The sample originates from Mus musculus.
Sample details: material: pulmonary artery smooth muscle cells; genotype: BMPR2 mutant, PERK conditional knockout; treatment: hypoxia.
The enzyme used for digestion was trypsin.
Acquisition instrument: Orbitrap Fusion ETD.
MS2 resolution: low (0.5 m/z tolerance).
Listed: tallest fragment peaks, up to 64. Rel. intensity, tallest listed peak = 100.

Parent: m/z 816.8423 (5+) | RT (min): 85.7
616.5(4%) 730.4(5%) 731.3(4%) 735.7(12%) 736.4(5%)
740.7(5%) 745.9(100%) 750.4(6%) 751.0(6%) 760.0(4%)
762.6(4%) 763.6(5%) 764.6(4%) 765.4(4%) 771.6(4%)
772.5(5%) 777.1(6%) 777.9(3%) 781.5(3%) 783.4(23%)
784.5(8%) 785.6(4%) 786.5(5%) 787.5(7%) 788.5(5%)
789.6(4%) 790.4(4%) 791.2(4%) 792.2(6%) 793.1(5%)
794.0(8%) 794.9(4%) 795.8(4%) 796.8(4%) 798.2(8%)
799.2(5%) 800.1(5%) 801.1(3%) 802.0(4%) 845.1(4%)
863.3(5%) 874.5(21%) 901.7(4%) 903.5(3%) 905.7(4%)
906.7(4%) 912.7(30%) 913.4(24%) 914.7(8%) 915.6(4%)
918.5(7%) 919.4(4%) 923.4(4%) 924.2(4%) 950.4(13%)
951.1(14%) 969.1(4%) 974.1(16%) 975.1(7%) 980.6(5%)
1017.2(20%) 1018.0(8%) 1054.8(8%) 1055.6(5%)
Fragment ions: y19^3+ at 745.9 | y23^3+ at 912.7 | y20^3+ at 783.4 | y22^3+ at 874.5 | y26^3+ at 1017.2 | y25^3+ at 974.1 | y24^3+ at 950.4 | y12^2+ at 735.7 | b18-H2O^2+ at 914.7 | y27^3+ at 1054.8 | b10 at 918.5 | b10 iso1 at 919.4 | y6 at 765.4
Candidates, best first:
- KDGSASGTTLLEALDC[+57.0215]ILPPTRPTDKPLRLPLQDVYK isolated at M+1 (60%)
- something else (40%)
Measured neutral mass: 4079.175 Da (M+1 peak)